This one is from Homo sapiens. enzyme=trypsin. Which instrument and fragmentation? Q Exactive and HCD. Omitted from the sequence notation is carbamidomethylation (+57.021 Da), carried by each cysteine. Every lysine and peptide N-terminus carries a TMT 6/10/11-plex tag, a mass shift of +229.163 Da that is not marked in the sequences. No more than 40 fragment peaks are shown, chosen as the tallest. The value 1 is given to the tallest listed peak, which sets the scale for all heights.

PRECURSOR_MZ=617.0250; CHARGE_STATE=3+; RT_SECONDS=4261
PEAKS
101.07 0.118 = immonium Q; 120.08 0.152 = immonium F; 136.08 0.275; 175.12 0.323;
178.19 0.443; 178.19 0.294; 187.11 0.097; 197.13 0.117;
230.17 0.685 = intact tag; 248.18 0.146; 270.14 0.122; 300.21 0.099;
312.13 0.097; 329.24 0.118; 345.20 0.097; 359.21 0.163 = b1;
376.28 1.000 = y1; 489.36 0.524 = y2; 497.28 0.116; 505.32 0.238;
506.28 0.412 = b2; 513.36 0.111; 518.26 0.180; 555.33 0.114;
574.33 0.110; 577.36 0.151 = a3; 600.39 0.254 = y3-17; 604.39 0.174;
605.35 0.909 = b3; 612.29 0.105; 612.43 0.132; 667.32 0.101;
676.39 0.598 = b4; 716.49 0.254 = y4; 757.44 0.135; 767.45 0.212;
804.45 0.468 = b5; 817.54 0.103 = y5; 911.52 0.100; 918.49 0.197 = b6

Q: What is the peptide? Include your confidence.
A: EFVAQNNTVQIK
How sure: almost certain

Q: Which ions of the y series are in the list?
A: y1, y2, y4 and y5.